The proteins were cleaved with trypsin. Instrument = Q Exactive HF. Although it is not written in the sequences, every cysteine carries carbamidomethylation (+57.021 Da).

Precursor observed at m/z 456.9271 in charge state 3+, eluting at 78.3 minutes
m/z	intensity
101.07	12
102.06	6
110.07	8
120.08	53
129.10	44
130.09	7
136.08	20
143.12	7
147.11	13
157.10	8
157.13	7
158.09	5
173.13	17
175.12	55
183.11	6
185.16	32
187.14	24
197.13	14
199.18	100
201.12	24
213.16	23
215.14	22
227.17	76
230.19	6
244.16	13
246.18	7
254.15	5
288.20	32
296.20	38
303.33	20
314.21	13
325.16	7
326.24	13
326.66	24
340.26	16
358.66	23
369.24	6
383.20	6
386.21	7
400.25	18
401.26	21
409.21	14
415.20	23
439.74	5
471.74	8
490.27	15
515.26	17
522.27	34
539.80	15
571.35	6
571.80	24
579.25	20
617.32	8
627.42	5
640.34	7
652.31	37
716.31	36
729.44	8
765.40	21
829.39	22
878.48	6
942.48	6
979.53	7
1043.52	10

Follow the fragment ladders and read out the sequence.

The precursor at m/z 456.9271 with charge 3+ has a neutral mass of 1367.759 Da.

Starting from water plus a proton (19.018), the y series reads from the C-terminus:
y1 175.12: +156.10 = R
y? 579.25: +404.13 = a stretch that the mass alone does not identify
y? 716.31: +137.06 = H
y? 829.39: +113.08 = L/I
y? 942.48: +113.09 = L/I
y? 1043.52: +101.04 = T
Last y ion to MH+: 325.25 = a stretch that the mass alone does not identify

For the b series, read from the N-terminus and start from a proton (1.007):
b2 227.17: +226.16 = tentatively L/I + L/I
b3 326.24: +99.07 = V

What the steps support is (226.16 Da)VTLLH(404.13 Da)R; they leave the rest open. L stands for leucine or isoleucine, which have the same mass.

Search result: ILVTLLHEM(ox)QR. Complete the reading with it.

The gap of 226.16 is IL, calculated 226.168.
The gap of 404.13 is EM(ox)Q, calculated 404.137.
Its calculated mass is 1367.760 Da, and the precursor gives 1367.759.

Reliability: firm, 99%
Peaks accounted for: 175.12: y1; 579.25: y4; 716.31: y5; 358.66: y5²⁺; 829.39: y6; 415.20: y6²⁺; 942.48: y7; 471.74: y7²⁺; 1043.52: y8; 522.27: y8²⁺; 571.80: y9²⁺; 227.17: b2; 326.24: b3; 158.09: y1-NH3; 386.21: y3-CH4SO; 515.26: y4-CH4SO; 652.31: y5-CH4SO; 326.66: y5-CH4SO²⁺; 765.40: y6-CH4SO; 383.20: y6-CH4SO²⁺; 878.48: y7-CH4SO; 439.74: y7-CH4SO²⁺; 979.53: y8-CH4SO; 490.27: y8-CH4SO²⁺; 539.80: y9-CH4SO²⁺; 199.18: a2; 296.20: int. LVT-H2O; 314.21: int. LVT; 101.07: Imm-Q; 102.06: Imm-E; 110.07: Imm-H